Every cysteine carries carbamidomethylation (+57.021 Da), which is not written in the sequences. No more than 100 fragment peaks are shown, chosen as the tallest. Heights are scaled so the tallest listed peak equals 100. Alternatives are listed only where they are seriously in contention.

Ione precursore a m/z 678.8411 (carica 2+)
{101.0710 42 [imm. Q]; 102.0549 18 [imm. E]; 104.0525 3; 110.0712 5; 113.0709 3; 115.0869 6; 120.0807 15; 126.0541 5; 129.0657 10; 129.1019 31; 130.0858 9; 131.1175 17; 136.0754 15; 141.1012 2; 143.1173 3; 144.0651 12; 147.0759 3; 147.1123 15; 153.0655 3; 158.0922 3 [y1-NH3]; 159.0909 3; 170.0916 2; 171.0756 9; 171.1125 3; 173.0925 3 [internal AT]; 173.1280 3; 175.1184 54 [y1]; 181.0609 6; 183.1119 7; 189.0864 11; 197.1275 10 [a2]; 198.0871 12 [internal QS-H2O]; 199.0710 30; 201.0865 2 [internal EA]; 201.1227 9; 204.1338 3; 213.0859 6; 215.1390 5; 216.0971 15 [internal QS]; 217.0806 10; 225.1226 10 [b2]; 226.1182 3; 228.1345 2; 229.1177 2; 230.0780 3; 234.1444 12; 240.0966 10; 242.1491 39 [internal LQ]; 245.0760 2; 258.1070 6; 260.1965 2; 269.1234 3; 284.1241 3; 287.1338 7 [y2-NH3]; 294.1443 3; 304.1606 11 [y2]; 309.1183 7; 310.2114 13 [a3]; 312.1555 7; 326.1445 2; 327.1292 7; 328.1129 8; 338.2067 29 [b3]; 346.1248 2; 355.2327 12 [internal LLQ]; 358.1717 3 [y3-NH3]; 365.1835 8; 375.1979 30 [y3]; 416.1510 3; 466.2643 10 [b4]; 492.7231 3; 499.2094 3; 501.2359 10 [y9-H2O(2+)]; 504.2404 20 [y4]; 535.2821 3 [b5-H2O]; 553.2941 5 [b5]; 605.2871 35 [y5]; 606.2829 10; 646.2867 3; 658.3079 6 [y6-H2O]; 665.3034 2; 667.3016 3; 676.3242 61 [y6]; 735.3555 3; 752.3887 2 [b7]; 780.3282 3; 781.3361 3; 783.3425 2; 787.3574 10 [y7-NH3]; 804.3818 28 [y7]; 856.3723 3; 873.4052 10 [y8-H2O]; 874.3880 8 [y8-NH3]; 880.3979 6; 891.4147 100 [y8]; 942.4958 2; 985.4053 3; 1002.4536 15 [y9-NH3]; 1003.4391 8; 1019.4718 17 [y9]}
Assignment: [Gln->pyro-Glu]-QLLQSQATEAER (99%)
Chemical formula: C56H93N17O22; Intensity explained: 61%; Protein: Adenomatous polyposis coli protein (APC, P25054); Species: Homo sapiens; Neutral mass: 1355.668 Da; Residues the ladder does not order: Q1-L2

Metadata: Taxonomy: Homo sapiens. The sample: run type: fraction series; material: post-mortem brain tissue; clinical group: dementia; fraction: ERLIC fraction 13. Digestion protease: trypsin. Acquired with HCD fragmentation.